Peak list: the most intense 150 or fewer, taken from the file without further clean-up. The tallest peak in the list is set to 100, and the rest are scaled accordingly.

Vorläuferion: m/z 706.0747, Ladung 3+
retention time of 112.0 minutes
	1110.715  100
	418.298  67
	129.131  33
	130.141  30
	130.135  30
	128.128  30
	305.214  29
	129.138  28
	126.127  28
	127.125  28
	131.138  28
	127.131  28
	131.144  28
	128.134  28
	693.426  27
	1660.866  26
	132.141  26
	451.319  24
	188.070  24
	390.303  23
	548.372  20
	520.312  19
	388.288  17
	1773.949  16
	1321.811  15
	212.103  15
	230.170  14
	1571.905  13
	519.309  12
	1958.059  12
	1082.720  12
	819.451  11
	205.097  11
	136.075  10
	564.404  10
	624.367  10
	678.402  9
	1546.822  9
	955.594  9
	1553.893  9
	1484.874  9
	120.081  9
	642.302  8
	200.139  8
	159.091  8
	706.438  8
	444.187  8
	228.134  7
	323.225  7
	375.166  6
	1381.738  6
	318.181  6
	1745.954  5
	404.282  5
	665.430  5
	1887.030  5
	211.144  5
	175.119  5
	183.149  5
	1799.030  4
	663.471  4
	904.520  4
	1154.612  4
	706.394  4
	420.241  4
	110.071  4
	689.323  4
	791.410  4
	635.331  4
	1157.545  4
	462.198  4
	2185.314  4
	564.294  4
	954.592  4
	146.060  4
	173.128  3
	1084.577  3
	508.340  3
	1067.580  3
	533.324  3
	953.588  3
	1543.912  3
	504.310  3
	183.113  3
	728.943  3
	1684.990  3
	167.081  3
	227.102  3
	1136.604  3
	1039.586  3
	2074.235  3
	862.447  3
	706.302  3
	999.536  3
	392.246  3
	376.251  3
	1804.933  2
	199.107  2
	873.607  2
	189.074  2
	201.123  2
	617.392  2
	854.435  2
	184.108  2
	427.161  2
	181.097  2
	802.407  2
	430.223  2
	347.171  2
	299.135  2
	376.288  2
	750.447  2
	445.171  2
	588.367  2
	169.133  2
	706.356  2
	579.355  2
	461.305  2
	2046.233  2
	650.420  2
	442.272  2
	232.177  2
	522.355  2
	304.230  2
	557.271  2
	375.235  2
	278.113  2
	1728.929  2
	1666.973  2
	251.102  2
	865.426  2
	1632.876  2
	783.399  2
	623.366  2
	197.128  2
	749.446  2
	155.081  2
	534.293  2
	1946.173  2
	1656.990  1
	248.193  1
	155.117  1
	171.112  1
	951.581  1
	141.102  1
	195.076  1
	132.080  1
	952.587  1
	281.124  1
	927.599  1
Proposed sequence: [TMTpro]-IPYK[TMTpro]PNYSLNLW, 0.99
Modifications: a TMTpro tag on the N-terminus and a TMTpro tag on K4; Elemental formula: C90[13C]14H156N18[15N]4O24; Monoisotopic mass: 2115.2014 Da; Precursor mass error: +0.4 ppm; Backbone bonds with an ion: 8 of 11; Species: Mus musculus; Observed mass: 2115.202 Da; Cleavage: one end was not made by the enzyme; Order not fixed by the main ion series: P2-K4, P5-N6
Ion assignments: 126.127 is tag reporter, 127.125 is tag reporter, 127.131 is tag reporter, 128.128 is tag reporter, 128.134 is tag reporter, 129.131 is tag reporter, 129.138 is tag reporter, 130.135 is tag reporter, 130.141 is tag reporter, 131.138 is tag reporter, 131.144 is tag reporter, 132.141 is tag reporter, 136.075 is Y immonium, 159.091 is W immonium, 205.097 is y1, 305.214 is cleaved tag, 318.181 is y2, 375.166 is internal-PNY, 390.303 is a1, 418.298 is b1, 462.198 is internal-PNYS, 650.420 is a3, 689.323 is internal-PNYSLN, 693.426 is internal-PYK[TMTpro], 904.520 is internal-PYK[TMTpro]PN, 1067.580 is internal-PYK[TMTpro]PNY, 1082.720 is a4, 1110.715 is b4, 1321.811 is b6, 1484.874 is b7, 1543.912 is a8, 1553.893 is b8-H2O, 1571.905 is b8, 1656.990 is a9, 1666.973 is b9-H2O, 1684.990 is b9, 1799.030 is b10

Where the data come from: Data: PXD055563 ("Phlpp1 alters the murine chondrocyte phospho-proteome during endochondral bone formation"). Species sampled: Mus musculus. Experimental condition: material: chondrocytes; extract: total protein (unenriched); fraction: 01. Protein digestion was performed with trypsin. Instrument: Orbitrap Fusion Lumos.